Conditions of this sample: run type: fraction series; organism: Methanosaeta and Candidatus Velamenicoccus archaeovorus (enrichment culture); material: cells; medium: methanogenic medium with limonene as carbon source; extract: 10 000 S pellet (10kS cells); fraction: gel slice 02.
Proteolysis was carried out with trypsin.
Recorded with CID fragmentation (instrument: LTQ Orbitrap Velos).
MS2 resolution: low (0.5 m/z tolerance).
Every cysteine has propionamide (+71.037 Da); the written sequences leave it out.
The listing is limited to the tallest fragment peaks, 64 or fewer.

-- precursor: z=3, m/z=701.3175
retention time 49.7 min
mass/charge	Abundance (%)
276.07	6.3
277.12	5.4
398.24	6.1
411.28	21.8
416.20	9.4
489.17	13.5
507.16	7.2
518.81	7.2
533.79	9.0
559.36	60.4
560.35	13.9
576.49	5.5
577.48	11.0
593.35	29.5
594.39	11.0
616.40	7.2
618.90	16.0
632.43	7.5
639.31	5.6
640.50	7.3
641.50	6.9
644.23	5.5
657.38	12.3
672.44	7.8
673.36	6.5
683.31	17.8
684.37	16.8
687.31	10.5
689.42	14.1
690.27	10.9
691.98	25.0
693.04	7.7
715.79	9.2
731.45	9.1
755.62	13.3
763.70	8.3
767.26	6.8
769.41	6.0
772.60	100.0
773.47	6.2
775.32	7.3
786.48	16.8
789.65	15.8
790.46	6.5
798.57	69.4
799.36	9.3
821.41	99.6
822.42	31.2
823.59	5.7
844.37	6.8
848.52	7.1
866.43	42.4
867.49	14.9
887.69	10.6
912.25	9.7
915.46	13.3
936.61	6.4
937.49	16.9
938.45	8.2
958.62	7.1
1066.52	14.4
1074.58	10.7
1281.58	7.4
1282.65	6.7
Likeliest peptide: ETFEPYVAESQPMPGYEK (99%)
Modifications: none | Formula: C95H136N20O32S | Calculated mass: 2100.9350 Da | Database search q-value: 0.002
Identified fragments: 276.07 y2, 411.28 y7²⁺, 489.17 b4-H2O, 507.16 b4, 518.81 y9²⁺, 533.79 b9²⁺, 577.48 b10²⁺, 593.35 y5, 594.39 y5 M+1, 618.90 y11²⁺, 632.43 b11-H2O²⁺, 755.62 b13²⁺, 767.26 b6, 789.65 y14-H2O²⁺, 798.57 y14²⁺, 821.41 y7, 822.42 y7 M+1, 866.43 b7, 867.49 b7 M+1, 936.61 y16²⁺, 937.49 b8, 938.45 b8 M+1, 1066.52 b9, 1281.58 b11, 1282.65 b11 M+1